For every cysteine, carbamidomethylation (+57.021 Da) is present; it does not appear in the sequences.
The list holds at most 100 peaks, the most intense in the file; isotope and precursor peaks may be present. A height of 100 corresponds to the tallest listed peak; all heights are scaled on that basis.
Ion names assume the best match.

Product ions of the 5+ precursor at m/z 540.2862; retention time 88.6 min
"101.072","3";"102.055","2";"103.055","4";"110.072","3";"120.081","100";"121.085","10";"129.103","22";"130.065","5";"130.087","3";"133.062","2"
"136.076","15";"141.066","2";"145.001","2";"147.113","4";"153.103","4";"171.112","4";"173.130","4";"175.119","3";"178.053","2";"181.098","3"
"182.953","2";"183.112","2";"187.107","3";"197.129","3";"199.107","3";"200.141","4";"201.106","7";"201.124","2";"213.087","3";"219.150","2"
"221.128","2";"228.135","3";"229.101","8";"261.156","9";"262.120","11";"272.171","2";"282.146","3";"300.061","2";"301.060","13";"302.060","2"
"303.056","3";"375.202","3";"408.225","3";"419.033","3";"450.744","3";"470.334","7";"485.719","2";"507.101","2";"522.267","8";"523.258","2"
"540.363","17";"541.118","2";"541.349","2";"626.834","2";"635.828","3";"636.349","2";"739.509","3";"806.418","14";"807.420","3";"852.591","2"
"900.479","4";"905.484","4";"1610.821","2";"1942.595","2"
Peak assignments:
147.113  y(1) +K
261.156  y(2) +N
408.225  y(3) +F
522.267  y(4) +N
375.202  y(6)²⁺ +NL
806.418  y(7) +G
905.484  y(8) +V
900.479  b(8)
450.744  b(8)²⁺
129.103  y(1)-H2O
130.087  y(1)-NH3
626.834  b(12)-H2O²⁺
171.112  internal PT-CO
181.098  internal PT-H2O
199.107  internal PT
200.141  internal NL-CO
228.135  internal NL
262.120  internal FN
101.072  imm Q
102.055  imm E
120.081  imm F
121.085  imm F M+1
807.420  y(7) M+1
Peptide: KQKVEGTEPTTAFNLFVGNLNFNK isolated at M+1 (80%); else KQKVEGTEPTTAFN(deam)LFVGNLNFNK (10%)
Either deamidation, or the instrument picked a heavier isotope.
Protein: Nucleolin (NCL, P19338)
Residues: 295-318
Neutral mass: 2696.395 Da (M+1 peak)

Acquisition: Taxonomy: Homo sapiens. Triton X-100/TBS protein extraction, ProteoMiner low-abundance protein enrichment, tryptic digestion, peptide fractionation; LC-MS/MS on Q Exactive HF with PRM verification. Conditions of this sample: material: colon tissue; method: LC-MS/MS, Q Exactive HF. The proteins had been digested by trypsin. The spectra were recorded with HCD fragmentation.